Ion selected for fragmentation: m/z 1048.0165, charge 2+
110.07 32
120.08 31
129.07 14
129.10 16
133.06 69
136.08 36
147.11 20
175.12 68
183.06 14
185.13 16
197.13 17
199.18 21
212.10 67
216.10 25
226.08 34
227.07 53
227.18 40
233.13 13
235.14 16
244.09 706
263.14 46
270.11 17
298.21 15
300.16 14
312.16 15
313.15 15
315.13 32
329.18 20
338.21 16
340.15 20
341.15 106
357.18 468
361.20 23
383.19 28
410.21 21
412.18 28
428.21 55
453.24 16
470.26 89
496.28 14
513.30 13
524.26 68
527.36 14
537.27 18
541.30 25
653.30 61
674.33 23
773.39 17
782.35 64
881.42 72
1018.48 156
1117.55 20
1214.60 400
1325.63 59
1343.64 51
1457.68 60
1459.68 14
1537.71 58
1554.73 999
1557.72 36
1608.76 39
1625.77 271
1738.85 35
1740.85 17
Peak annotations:
110.07,immonium H
136.08,immonium Y
175.12,y1
185.13,LA internal
197.13,PV internal
199.18,IL-CO internal
212.10,PN internal
216.10,a2
226.08,b2-H2O
227.07,b2-NH3
227.18,IL internal
244.09,b2
298.21,ILA internal
329.18,a3
340.15,b3-NH3
341.15,PNE internal
357.18,b3
361.20,y2
412.18,APNE internal
453.24,b4-NH3
470.26,b4
513.30,a5
524.26,y3
537.27,PNEPV internal
541.30,b5
653.30,y4
674.33,PNEPVH internal
782.35,y5
1018.48,y7
1117.55,y8
1325.63,y10-H2O
1343.64,y10
1457.68,y11
1537.71,y12-NH3
1554.73,y12
1625.77,y13
1738.85,y14
Candidate peptides:
1. DQILAPNEPVHVEEYWR (firm)
PTMs: none; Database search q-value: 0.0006

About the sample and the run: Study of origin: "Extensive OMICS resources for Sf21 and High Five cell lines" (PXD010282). Species in the dataset: Spodoptera frugiperda and Trichoplusia ni. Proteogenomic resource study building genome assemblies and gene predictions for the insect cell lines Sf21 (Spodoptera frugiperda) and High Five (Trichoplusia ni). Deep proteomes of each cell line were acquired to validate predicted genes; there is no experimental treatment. Conditions of this sample: strain: Sf21; material: cells; extract: tryptic peptides, high pH reversed-phase prefractionated; method: MaxQuant Andromeda peak list, HCD FTMS. Proteins were subjected to digestion with trypsin. Charge deconvolution was applied to those fragments whose charge was readable.